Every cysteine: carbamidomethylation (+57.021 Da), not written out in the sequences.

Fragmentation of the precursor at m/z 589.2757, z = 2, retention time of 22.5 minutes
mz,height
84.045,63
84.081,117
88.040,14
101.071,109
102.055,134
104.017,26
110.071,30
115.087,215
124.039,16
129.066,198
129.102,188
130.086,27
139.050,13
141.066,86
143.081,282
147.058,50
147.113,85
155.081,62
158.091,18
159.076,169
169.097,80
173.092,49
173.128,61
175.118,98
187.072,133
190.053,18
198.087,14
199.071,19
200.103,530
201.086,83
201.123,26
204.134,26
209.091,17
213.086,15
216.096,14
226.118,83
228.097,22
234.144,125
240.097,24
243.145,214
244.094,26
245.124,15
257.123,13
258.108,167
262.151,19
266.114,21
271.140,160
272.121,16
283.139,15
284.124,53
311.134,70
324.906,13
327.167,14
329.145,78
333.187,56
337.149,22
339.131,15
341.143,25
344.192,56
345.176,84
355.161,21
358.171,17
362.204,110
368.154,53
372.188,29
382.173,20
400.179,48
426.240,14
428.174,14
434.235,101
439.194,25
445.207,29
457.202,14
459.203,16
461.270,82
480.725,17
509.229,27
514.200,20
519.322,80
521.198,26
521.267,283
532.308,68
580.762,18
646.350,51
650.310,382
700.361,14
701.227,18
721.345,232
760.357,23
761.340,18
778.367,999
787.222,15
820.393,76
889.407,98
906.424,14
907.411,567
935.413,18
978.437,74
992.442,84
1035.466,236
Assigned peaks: 84.045 imm(E-18) | 101.071 internal AG-28 | 102.055 imm(E) | 115.087 a2 | 129.066 internal AG | 141.066 internal AS-18 | 143.081 b2 | 155.081 internal TA-18 | 158.091 y1-17 | 159.076 internal AS | 173.092 internal TA | 175.118 y1 | 187.072 internal EG | 200.103 b3 | 201.086 internal AE | 240.097 internal GAE-18 | 243.145 a4 | 245.124 y2-17 | 258.108 internal GAE | 262.151 y2 | 271.140 b4 | 329.145 internal AGAE | 333.187 y3 | 372.188 a5 | 382.173 b5-18 | 400.179 b5 | 434.235 y4 | 439.194 b6-18 | 445.207 y9-18^2 | 457.202 b6 | 480.725 y10-18^2 | 509.229 y11-18^2 | 521.267 y5 | 580.762 p-17^2 | 650.310 y6 | 721.345 y7 | 760.357 y8-18 | 761.340 y8-17 | 778.367 y8 | 889.407 y9-18 | 907.411 y9 | 978.437 y10 | 1035.466 y11
Candidate: AAGAEGAESTASR
Probability correct: 0.99
Modified residues: none
Chemical formula: C45H76N16O21
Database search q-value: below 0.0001
From protein: Isoform 2 of NHS-like protein 3 (Nhsl3, A2A7S8-2)
Measured neutral mass: 1176.537 Da

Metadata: Taxonomy: Mus musculus. The sample: strain: Pkd1 flox/flox; Pax8rtTA; TetOCre; material: primary kidney cell culture; extract: anti-Anks3 immunoprecipitate, 75 kDa gel band. Proteolysis: trypsin. The measurements were made on Q Exactive Plus.